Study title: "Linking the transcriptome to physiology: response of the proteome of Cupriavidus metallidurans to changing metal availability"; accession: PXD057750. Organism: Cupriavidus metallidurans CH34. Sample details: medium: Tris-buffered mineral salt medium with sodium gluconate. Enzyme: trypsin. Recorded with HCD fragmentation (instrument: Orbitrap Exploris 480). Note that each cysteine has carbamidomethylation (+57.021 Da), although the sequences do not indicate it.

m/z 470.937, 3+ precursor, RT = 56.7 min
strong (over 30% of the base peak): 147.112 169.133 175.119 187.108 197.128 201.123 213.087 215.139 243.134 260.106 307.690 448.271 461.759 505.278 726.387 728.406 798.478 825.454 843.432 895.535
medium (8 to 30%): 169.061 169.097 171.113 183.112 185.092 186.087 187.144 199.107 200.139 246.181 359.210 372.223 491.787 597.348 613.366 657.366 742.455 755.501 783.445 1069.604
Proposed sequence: LEVSSPGLDRPLK [0.99]
Molecular formula: C62H107N17O20 | Bonds covered: 6 of 12 | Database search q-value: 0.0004 | Source protein: Ribosome maturation factor RimP (rimP, Q1LLR4) | Organism: Cupriavidus metallidurans | Neutral mass: 1409.789 Da
Peak annotations:
147.112	y1
215.139	a2
243.134	b2
448.271	y8(2+)
491.787	y9(2+)
798.478	y7
895.535	y8
1069.604	y10